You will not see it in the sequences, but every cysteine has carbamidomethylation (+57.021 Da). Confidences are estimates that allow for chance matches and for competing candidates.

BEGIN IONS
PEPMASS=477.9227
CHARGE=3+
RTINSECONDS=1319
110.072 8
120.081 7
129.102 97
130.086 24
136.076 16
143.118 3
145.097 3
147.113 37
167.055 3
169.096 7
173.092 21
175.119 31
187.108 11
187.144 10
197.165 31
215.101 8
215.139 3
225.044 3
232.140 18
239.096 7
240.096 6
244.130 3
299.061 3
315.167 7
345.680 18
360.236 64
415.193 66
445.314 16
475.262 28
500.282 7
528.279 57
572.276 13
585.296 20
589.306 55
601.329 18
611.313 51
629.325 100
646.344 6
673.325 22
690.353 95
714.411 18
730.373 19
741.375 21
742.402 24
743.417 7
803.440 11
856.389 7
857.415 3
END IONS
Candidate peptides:
1) REEITITNDKGR (prob. 0.99)
Elemental formula: C58H102N20O22
Calculated monoisotopic mass: 1430.7478 Da
Mass error: -1.0 ppm
Explained intensity: 65%
Species: Leishmania mexicana
Measured neutral mass: 1430.746 Da
Order taken from the database: R1-E3
Peak annotations: y1 = 175.12 | int IT-CO = 187.14 | int IT = 215.14 | y2 = 232.14 | int DK = 244.13 | b5 2+ = 315.17 | y6 2+ = 345.68 | y3 = 360.24 | b3 = 415.19 | y4 = 475.26 | y9-H2O 2+ = 500.28 | b4 = 528.28 | y5-NH3 = 572.28 | y5 = 589.31 | a5 = 601.33 | b5-H2O = 611.31 | b5 = 629.33 | y6-NH3 = 673.33 | y6 = 690.35 | a6 = 714.41 | b6 = 742.40 | y7 = 803.44

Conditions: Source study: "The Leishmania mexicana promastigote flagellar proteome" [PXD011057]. The sample comes from Leishmania mexicana MHOM/GT/2001/U1103. The study defines the protein composition of the Leishmania mexicana promastigote flagellum. Promastigotes were deflagellated by calcium shock and mechanical shearing; isolated flagella and deflagellated cell bodies were each split into detergent-soluble and detergent-insoluble fractions, and the four fractions were compared by label-free spectral index quantitation (SINQ) to find proteins enriched in each. Experimental condition: run type: fraction series; time: promastigote stage; material: deflagellated cell bodies; extract: detergent-soluble (1% octylglucoside supernatant); fraction: gel slice 3. enzyme=trypsin. Acquisition instrument: Q Exactive.